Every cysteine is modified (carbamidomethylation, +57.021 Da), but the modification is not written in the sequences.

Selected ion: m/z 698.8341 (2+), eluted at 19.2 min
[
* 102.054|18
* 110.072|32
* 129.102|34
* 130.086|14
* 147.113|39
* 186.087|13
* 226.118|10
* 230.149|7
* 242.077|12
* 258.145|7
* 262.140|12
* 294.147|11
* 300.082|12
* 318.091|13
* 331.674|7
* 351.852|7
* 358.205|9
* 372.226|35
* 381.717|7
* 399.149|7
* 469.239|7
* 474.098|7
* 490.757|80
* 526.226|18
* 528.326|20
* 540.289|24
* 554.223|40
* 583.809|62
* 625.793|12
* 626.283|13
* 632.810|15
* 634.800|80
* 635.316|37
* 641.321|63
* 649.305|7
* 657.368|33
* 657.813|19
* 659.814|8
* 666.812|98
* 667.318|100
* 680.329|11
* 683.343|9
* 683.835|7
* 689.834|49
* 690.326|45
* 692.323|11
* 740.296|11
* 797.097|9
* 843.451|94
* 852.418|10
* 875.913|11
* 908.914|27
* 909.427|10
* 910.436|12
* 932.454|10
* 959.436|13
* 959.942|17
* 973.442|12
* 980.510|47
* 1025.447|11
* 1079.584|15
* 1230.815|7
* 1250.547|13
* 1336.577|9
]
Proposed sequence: DN(deam)SVHWERPQK, 0.99
Modifications: deamidation on N2
Chemical formula: C60H89N19O20
Explained intensity: 57%
Backbone bonds with an ion: 9 of 10
Taxon: Homo sapiens
Fragment annotation:
147.11 y1
372.23 y3
528.33 y4
657.37 y5
843.45 y6
980.51 y7
490.76 y7^2
1079.58 y8
540.29 y8^2
583.81 y9^2
641.32 y10^2
318.09 b3
554.22 b5
740.30 b6
1025.45 b8
1250.55 b10
129.10 y1-H2O
130.09 y1-NH3
258.15 y2-NH3
632.81 y10-NH3^2
300.08 b3-H2O
399.15 b4-H2O
526.23 a5
689.83 precursor-H2O^2
690.33 precursor-NH3^2
226.12 int PQ
102.05 immonium E
110.07 immonium H

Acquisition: The specimen is from Homo sapiens. The digestion used trypsin. Fragmentation mode: HCD.